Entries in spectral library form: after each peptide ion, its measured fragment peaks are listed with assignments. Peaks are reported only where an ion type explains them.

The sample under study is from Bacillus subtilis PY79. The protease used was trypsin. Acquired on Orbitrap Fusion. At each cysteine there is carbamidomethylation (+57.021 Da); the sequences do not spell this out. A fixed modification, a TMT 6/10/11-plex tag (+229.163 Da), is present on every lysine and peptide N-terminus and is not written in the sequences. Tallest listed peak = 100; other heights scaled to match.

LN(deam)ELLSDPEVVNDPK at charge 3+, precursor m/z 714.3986
473.329 / 100 "y2"
1015.552 / 51 "b7"
230.171 / 33 "intact tag"
376.276 / 30 "y1"
458.282 / 29 "b2"
700.409 / 25 "b4"
227.103 / 20 "PE internal"
587.325 / 16 "b3"
1241.646 / 15 "b9"
813.494 / 12 "b5"
702.401 / 9 "y4"
199.108 / 8 "PE-CO internal"
343.255 / 7 "b1"
900.529 / 7 "b6"
997.540 / 6 "b7-H2O"
326.172 / 6 "PEV internal"
801.468 / 5 "y5"
102.055 / 4 "Imm-E"
1213.652 / 4 "a9"
201.124 / 4 "LS internal"
785.499 / 4 "a5"
672.413 / 4 "a4"
213.087 / 3 "DP internal"
882.518 / 3 "b6-H2O"
183.113 / 3 "LS-H2O internal"
245.077 / 3 "N(deam)E internal"
315.260 / 3 "a1"
588.360 / 2 "y3"
229.119 / 2 "EV internal"
Reliability: near certain, 99%